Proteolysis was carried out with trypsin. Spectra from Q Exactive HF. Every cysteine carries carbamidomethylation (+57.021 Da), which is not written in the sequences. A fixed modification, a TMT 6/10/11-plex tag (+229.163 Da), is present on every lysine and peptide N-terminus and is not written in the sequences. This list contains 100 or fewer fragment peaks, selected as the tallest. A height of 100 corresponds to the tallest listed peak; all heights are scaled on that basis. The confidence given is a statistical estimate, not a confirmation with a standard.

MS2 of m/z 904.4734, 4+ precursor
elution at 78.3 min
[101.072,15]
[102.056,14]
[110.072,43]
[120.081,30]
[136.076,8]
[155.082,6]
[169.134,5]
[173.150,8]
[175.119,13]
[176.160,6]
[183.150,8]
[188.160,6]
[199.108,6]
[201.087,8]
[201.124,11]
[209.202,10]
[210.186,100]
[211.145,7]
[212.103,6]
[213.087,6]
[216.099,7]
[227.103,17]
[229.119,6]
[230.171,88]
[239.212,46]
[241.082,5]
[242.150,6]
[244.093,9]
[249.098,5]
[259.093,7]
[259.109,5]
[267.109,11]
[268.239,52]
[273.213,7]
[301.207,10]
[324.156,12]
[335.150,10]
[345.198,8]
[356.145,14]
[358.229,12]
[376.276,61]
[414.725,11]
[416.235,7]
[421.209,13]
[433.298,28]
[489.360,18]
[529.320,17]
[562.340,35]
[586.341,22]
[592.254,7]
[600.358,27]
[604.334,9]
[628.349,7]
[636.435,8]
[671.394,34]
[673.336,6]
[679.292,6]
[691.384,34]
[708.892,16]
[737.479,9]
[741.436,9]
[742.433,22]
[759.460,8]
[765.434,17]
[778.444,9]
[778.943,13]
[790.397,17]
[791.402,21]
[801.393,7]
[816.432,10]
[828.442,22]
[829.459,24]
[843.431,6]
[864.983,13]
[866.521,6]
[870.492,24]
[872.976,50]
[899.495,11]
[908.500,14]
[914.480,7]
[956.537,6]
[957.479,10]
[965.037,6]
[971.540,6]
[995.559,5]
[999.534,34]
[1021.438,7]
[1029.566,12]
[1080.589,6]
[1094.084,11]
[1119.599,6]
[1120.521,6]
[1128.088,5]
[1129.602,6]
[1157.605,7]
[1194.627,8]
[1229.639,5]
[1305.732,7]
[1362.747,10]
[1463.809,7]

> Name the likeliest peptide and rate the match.
1. QIDQEKSELQASLEEAEASLEHEEGK [firm, 99%]

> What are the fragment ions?
230.171 cleaved tag, 376.276 y1, 110.072 imm H, 562.340 y3, 691.384 y4, 433.298 y2, 829.459 b10++, 828.442 y5, 586.341 b3, 765.434 b9++, 708.892 b8++, 101.072 imm Q, 908.500 b12++, 102.056 imm E, 864.983 b11++, 358.229 b1, 1029.566 b14++, 1094.084 b15++, 899.495 b12-H2O++, 414.725 y5++, 957.479 y6, 1157.605 y8, 965.037 b13++, 1129.602 b16++, 1229.639 b18++

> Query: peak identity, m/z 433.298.
The peak at m/z 433.298 belongs to y2, i.e. the last 2 residues (GK), charge 1+.